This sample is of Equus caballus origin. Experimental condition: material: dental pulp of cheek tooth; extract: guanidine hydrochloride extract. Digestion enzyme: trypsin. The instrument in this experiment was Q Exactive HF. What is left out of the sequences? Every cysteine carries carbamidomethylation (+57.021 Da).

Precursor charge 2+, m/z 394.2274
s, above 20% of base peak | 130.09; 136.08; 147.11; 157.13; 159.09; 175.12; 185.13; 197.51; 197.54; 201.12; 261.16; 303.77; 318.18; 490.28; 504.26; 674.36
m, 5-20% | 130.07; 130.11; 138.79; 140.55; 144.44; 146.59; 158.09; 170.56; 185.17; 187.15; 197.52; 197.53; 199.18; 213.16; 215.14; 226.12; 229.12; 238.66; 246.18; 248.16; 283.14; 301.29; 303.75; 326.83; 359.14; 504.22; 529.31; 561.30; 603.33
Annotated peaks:
* 147.11 = y1
* 261.16 = y2
* 318.18 = y3
* 504.26 = y4
* 603.33 = y5
* 674.36 = y6
* 185.13 = b2
* 130.09 = y1-NH3
* 157.13 = a2
* 159.09 = immonium W
Proposed peptide: IAVWGNK
Conf.: 0.99
Other candidates: n/a
Modifications: none; Molecular formula: C37H58N10O9; Precursor error: +1.8 ppm; Matched intensity: 48%; Bond coverage: 6 of 6; Measured neutral mass: 786.440 Da